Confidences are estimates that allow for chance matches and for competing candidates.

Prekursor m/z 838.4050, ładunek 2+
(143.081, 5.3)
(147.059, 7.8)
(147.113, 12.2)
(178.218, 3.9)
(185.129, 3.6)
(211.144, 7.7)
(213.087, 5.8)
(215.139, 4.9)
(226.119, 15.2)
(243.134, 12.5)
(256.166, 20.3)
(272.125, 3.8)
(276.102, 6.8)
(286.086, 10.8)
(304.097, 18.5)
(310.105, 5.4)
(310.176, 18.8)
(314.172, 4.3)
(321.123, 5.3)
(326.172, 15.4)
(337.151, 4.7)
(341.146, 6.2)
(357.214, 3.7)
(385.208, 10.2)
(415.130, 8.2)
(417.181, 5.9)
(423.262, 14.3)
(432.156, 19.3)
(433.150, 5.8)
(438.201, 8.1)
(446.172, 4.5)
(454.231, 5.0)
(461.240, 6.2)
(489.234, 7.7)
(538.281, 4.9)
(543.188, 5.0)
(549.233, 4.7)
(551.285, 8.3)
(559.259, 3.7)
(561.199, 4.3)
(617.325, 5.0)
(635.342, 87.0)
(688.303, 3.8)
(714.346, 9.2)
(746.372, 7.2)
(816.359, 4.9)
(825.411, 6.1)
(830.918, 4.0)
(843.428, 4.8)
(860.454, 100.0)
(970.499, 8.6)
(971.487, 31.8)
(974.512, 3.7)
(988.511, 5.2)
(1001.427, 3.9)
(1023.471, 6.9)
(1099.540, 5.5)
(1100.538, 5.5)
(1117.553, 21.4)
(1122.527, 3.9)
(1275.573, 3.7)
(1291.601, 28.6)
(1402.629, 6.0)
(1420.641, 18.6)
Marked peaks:
mz,ion
147.113,y1 +K
310.176,y2 +Y
423.262,y3 +L
538.281,y4 +D
635.342,y5 +P
860.454,y7 +PQ
988.511,y8 +Q
1117.553,y9 +E
1291.601,y10 +C[Propionamide]
1420.641,y11 +E
143.081,b2 +AA
256.166,b3 +I
385.208,b4 +E
559.259,b5 +C[Propionamide]
688.303,b6 +E
816.359,b7 +Q
617.325,y5-H2O
746.372,y6-NH3
843.428,y7-NH3
970.499,y8-H2O
971.487,y8-NH3
1099.540,y9-H2O
1100.538,y9-NH3
1402.629,y11-H2O
357.214,a4
185.129,int(AI)
213.087,int(PD)
215.139,int(IE-CO)
226.119,int(QP)
243.134,int(IE)
276.102,int(EC[Propionamide]-CO)
286.086,int(EC[Propionamide]-H2O)
304.097,int(EC[Propionamide])
314.172,int(AIE)
326.172,int(PDL)
341.146,int(QPD)
417.181,int(IEC[Propionamide])
432.156,int(C[Propionamide]EQ)
438.201,int(PQPD)
454.231,int(QPDL)
489.234,int(PDLY)
551.285,int(PQPDL)
561.199,int(EC[Propionamide]EQ)
714.346,int(PQPDLY)
Proposed peptides:
- AAIEC[Propionamide]EQPQPDLYK [90%]
PTMs: propionamide on C5
Molecular formula: C73H114N18O25S
Matched intensity: 85%
Bond coverage: 11 of 13
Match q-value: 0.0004
Measured neutral mass: 1674.795 Da
Order taken from the database: P8-Q9

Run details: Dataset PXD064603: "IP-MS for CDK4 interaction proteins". Sampled organism(s): Homo sapiens. Recorded for this sample: strain: HEK-293T; material: cells; genotype: Flag-CDK4 overexpression; treatment: anti-Flag immunoprecipitation; time: 48 h after transfection; extract: Flag M2-agarose pull-down, SDS-PAGE. The protease here was trypsin. The spectra come from Orbitrap Fusion Lumos, and fragmentation was by HCD.